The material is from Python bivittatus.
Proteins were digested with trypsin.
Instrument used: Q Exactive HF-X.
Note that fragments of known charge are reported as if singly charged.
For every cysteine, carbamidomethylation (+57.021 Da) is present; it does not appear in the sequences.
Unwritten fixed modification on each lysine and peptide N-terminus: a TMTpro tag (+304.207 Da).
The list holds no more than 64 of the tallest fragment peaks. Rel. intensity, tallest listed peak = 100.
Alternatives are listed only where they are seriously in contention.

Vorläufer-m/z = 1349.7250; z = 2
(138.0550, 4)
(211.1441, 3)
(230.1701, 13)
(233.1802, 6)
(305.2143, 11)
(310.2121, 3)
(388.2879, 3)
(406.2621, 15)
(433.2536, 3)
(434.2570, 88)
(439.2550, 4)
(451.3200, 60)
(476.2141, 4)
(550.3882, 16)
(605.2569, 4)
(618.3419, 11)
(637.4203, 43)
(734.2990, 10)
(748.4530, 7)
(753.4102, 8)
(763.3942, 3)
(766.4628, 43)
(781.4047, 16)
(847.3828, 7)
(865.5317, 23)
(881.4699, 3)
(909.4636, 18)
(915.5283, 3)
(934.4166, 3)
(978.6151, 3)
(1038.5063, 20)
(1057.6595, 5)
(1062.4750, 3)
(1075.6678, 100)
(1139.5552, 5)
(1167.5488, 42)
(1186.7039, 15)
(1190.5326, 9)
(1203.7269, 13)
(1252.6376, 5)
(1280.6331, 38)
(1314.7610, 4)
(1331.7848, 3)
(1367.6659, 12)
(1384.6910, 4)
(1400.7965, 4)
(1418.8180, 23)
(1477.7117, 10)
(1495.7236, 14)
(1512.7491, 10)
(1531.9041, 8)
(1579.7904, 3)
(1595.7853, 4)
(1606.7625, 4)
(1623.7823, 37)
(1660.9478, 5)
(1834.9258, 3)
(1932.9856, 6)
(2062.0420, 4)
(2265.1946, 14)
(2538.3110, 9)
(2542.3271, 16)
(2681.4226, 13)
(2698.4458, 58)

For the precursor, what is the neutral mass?
In daltons, 2697.435, from (m/z − 1.00728) × 2.

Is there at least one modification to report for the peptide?
No modifications to list.

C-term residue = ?
K, that is, lysine.

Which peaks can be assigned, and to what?
451.32 [y1]; 550.39 [y2]; 637.42 [y3]; 766.46 [y4]; 865.53 [y5]; 978.62 [y6]; 1075.67 [y7]; 1203.73 [y8]; 1331.78 [y9]; 1418.82 [y10]; 1531.90 [y11]; 1660.95 [y12]; 2265.19 [y17]; 434.26 [b1]; 618.34 [b3]; 781.40 [b4]; 909.46 [b5]; 1038.51 [b6]; 1167.55 [b7]; 1280.63 [b8]; 1367.67 [b9]; 1495.72 [b10]; 1623.78 [b11]; 1932.99 [b14]; 2062.04 [b15]; 748.45 [y4-H2O]; 1057.66 [y7-H2O]; 1186.70 [y8-NH3]; 1314.76 [y9-NH3]; 1400.80 [y10-H2O]; 763.39 [b4-H2O]; 1477.71 [b10-H2O]; 1606.76 [b11-NH3]; 406.26 [a1]; 753.41 [a4]; 881.47 [a5]; 1139.56 [a7]; 1252.64 [a8]; 1595.79 [a11]; 2698.45 [precursor]; 211.14 [int. PL]; 310.21 [int. PLV]; 439.26 [int. PLVE]; 476.21 [int. PSYQ]; 605.26 [int. PSYQE]; 734.30 [int. PSYQEE]; 305.21 [whole tag]

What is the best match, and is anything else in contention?
- EPSYQEEISQQPLVESVK (0.99)